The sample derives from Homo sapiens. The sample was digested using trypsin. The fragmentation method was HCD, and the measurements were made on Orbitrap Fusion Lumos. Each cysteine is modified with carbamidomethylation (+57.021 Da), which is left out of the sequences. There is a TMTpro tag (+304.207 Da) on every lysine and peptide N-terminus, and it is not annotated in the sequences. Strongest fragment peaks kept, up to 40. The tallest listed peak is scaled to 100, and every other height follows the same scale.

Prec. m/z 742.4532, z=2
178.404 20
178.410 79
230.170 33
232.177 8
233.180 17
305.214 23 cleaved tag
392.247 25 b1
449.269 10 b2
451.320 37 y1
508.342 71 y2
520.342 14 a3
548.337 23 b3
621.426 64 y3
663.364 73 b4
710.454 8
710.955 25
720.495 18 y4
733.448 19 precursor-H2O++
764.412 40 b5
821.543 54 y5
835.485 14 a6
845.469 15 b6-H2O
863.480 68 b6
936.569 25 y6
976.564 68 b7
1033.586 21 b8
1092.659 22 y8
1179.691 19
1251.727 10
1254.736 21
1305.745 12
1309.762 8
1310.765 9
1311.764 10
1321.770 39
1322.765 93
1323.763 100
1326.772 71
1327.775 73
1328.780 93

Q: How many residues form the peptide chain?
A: The peptide is 9 residues long.

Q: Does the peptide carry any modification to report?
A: No.

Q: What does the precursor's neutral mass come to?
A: The m/z less the proton mass (1.00728), all multiplied by 2, is 1482.892 Da.

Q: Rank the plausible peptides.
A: SGVDTVLGK (0.99)

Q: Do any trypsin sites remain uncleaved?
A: There are none.